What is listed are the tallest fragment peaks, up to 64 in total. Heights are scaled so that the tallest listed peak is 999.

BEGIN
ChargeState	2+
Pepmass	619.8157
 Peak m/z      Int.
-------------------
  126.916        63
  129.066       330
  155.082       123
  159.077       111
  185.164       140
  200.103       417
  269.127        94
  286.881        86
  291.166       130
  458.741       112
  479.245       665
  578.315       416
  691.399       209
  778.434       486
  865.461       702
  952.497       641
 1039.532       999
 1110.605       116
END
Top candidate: AGASSSSLVSTGSK (confidence 0.99)
Cleavages seen: 9 of 13
Assignments: y3+ +GSK 291.17; y5+ +ST 479.25; y6+ +V 578.32; y7+ +L 691.40; y8+ +S 778.43; y9+ +S 865.46; y10+ +S 952.50; y11+ +S 1039.53; b2+ +AG 129.07; b3+ +A 200.10; b4-H2O+ 269.13; int AS 159.08

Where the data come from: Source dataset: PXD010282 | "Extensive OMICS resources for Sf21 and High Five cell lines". Species in the dataset: Spodoptera frugiperda and Trichoplusia ni. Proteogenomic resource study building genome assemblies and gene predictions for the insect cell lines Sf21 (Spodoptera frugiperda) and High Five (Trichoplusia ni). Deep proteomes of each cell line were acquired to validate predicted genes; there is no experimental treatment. The sample: strain: High Five; material: cells; extract: tryptic peptides, high pH reversed-phase prefractionated; method: MaxQuant Andromeda peak list, HCD FTMS. The proteins were cleaved with trypsin. Multiply charged fragments may be listed at their singly charged m/z, since the data were charge-deconvoluted.